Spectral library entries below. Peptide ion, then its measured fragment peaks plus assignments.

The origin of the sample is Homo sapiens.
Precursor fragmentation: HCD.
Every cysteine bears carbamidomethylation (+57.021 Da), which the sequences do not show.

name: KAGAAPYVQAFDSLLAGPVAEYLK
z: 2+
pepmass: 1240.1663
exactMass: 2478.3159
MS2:
1) 129.102 18 = y(1)-H2O+
2) 147.113 15 = y(1)+
3) 155.118 10
4) 169.133 11
5) 200.103 13 = QA internal
6) 233.128 12 = PY-CO internal
7) 260.197 14 = y(2)+
8) 261.123 17 = PY internal
9) 271.141 14 = AGAA internal
10) 328.198 20 = b(4)+
11) 360.191 16 = PYV internal
12) 371.239 26 = a(5)+
13) 381.223 11 = b(5)-H2O+
14) 397.207 10 = PVAE internal
15) 399.235 100 = b(5)+
16) 423.259 33 = y(3)+
17) 430.143 10
18) 454.227 12
19) 488.246 14 = PYVQ internal
20) 543.229 9
21) 552.302 25 = y(4)+
22) 559.283 23 = PYVQA internal
23) 560.275 9 = PVAEY internal
24) 623.338 39 = y(5)+
25) 630.323 16
26) 631.338 9
27) 659.352 20 = b(7)+
28) 685.303 10
29) 730.398 12
30) 758.418 52 = b(8)+
31) 802.421 9 = b(16)++
32) 819.458 39 = y(7)+
33) 821.378 10
34) 876.480 94 = y(8)+
35) 886.477 31 = b(9)+
36) 947.520 65 = y(9)+
37) 957.514 24 = b(10)+
38) 1004.569 10
39) 1041.049 9 = y(19)++
40) 1041.540 16
41) 1060.601 44 = y(10)+
42) 1075.613 9
43) 1076.601 10
44) 1087.108 11
45) 1104.581 20 = b(11)+
46) 1173.693 9 = y(11)+
47) 1219.609 35 = b(12)+
48) 1231.160 9 = prec-H2O++
49) 1231.652 34 = prec-NH3++
50) 1242.107 17
51) 1260.720 54 = y(12)+
52) 1375.746 26 = y(13)+
53) 1419.724 18 = b(14)+
54) 1522.810 26 = y(14)+
55) 1532.804 33 = b(15)+
56) 1593.851 33 = y(15)+
57) 1603.845 37 = b(16)+
58) 1660.862 26 = b(17)+
59) 1704.874 20 = y(16)-NH3+
60) 1721.911 34 = y(16)+
61) 1820.940 12
62) 1821.979 10
63) 1857.978 9
64) 2081.107 59 = y(19)+
Confidence: almost certain, 99%

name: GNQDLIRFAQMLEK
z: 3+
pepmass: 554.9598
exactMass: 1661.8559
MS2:
1) 101.071 39 = Q immonium
2) 102.055 21 = E immonium
3) 104.053 25 = M immonium
4) 110.072 12
5) 120.081 42 = F immonium
6) 127.050 56
7) 129.102 63 = y(1)-H2O+
8) 130.087 41 = y(1)-NH3+
9) 136.076 17
10) 147.113 77 = y(1)+
11) 155.045 47 = b(2)-NH3+
12) 172.072 54 = b(2)+
13) 181.061 12
14) 199.071 10
15) 201.123 38
16) 215.139 11
17) 226.082 24
18) 227.067 13
19) 240.134 16
20) 258.145 37 = y(2)-H2O+
21) 262.140 10
22) 276.156 40 = y(2)+
23) 283.103 19 = b(3)-NH3+
24) 324.083 17
25) 381.105 35
26) 389.240 26 = y(3)+
27) 398.132 16 = b(4)-NH3+
28) 459.265 63
29) 466.193 11
30) 491.934 18
31) 497.607 24
32) 503.266 14 = y(8)-NH3++
33) 511.776 63 = y(8)++
34) 520.287 22
35) 524.275 14
36) 535.303 13
37) 559.805 10 = y(9)-NH3++
38) 568.319 92 = y(9)++
39) 578.318 19
40) 590.201 10
41) 593.296 18
42) 602.332 12
43) 615.329 31
44) 624.860 74 = y(10)++
45) 631.317 11 = y(5)-NH3+
46) 638.281 16
47) 648.341 17 = y(5)+
48) 652.856 20
49) 664.340 26
50) 682.374 100 = y(11)++
51) 719.382 12 = y(6)+
52) 737.394 13 = y(12)-H2O++
53) 737.893 40 = y(12)-NH3++
54) 746.404 63 = y(12)++
55) 800.395 13
56) 844.468 16
57) 860.474 10
58) 866.440 10 = y(7)+
59) 889.355 15
60) 892.442 10
61) 972.515 10
62) 975.511 11
63) 1103.567 11
64) 1217.628 13
Confidence: almost certain, 99%

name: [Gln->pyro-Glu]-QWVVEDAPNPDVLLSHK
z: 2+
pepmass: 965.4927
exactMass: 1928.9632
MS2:
1) 110.072 4 = H immonium
2) 130.066 7
3) 147.113 2 = y(1)+
4) 156.077 2
5) 166.717 2
6) 171.150 7 = VV-CO internal
7) 199.145 4 = VV internal
8) 201.124 4 = LS internal
9) 212.104 14 = PN internal
10) 225.099 6 = SH internal
11) 229.119 11 = VE internal
12) 245.079 3 = ED internal
13) 252.136 2
14) 266.162 3 = y(2)-H2O+
15) 270.125 3 = a(2)+
16) 284.173 10 = y(2)+
17) 298.120 15 = b(2)+
18) 312.156 4 = PDV internal
19) 316.115 3 = EDA internal
20) 326.136 2 = VED-H2O internal
21) 328.189 2 = VVE internal
22) 344.147 26 = VED internal
23) 353.195 3 = y(3)-H2O+
24) 369.194 26 = a(3)+
25) 371.206 16 = y(3)+
26) 397.189 100 = b(3)+
27) 415.185 5 = VEDA internal
28) 424.184 7 = PNPD internal
29) 425.241 5 = PDVL internal
30) 443.215 4 = VVED internal
31) 468.263 13 = a(4)+
32) 484.290 15 = y(4)+
33) 496.258 27 = b(4)+
34) 523.253 5 = PNPDV internal
35) 538.325 3 = PDVLL internal
36) 560.313 4 = y(10)++
37) 560.816 5 = y(10)++ 13C
38) 595.833 2 = y(11)++
39) 597.375 14 = y(5)+
40) 608.350 2
41) 625.301 4 = b(5)+
42) 625.360 2 = PDVLLS internal
43) 636.339 6 = PNPDVL internal
44) 696.444 12 = y(6)+
45) 740.331 3 = b(6)+
46) 749.422 5
47) 762.416 3
48) 822.393 2
49) 836.461 4
50) 890.519 2 = y(8)-H2O+
51) 908.525 36 = y(8)+
52) 935.492 2
53) 955.501 3
54) 973.514 4
55) 991.528 2
56) 1022.570 6 = y(9)+
57) 1101.610 5 = y(10)-H2O+
58) 1119.621 52 = y(10)+
59) 1190.660 13 = y(11)+
60) 1305.686 13 = y(12)+
61) 1416.721 4 = y(13)-H2O+
62) 1434.729 11 = y(13)+
63) 1533.786 2 = y(14)+
64) 1534.800 2 = y(14)+ 13C
Confidence: almost certain, 99%

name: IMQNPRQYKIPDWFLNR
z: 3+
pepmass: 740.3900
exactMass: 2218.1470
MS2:
1) 159.092 2 = W immonium
2) 159.113 2
3) 171.149 8
4) 175.119 4 = y(1)+
5) 187.108 2
6) 197.165 2
7) 199.144 3
8) 201.123 2
9) 202.086 2
10) 213.087 2 = PD internal
11) 219.112 1
12) 223.108 2
13) 224.175 1
14) 227.103 2
15) 242.186 1 = KI internal
16) 246.124 13
17) 247.107 8
18) 264.134 9 = QY-CO internal
19) 268.166 2
20) 272.135 1 = y(2)-NH3+
21) 274.119 11
22) 289.162 2 = y(2)+
23) 291.145 2
24) 292.129 4 = QY internal
25) 292.165 2 = YK internal
26) 310.177 2
27) 337.151 4
28) 383.231 2
29) 399.166 2 = PDW internal
30) 402.211 10
31) 403.198 5
32) 408.222 1
33) 420.224 2 = QYK internal
34) 433.245 4
35) 487.306 1
36) 488.288 5
37) 497.288 8
38) 498.275 5
39) 515.298 8
40) 516.283 18
41) 533.309 8 = QYKI internal
42) 546.235 2 = PDWF internal
43) 549.311 2 = y(4)+
44) 616.799 1
45) 624.338 3
46) 659.319 1 = PDWFL internal
47) 718.370 1 = y(5)-NH3+
48) 727.379 2
49) 731.385 4 = y(11)-H2O++
50) 735.394 34 = y(5)+
51) 809.451 3
52) 824.419 1
53) 850.425 4 = y(6)+
54) 908.524 3
55) 930.450 4 = y(7)-NH3+
56) 947.476 100 = y(7)+
57) 980.508 1
58) 1024.532 1
59) 1039.553 2
60) 1060.560 18 = y(8)+
61) 1062.552 1
62) 1154.559 1
63) 1188.653 13 = y(9)+
64) 1419.663 2
Confidence: almost certain, 99%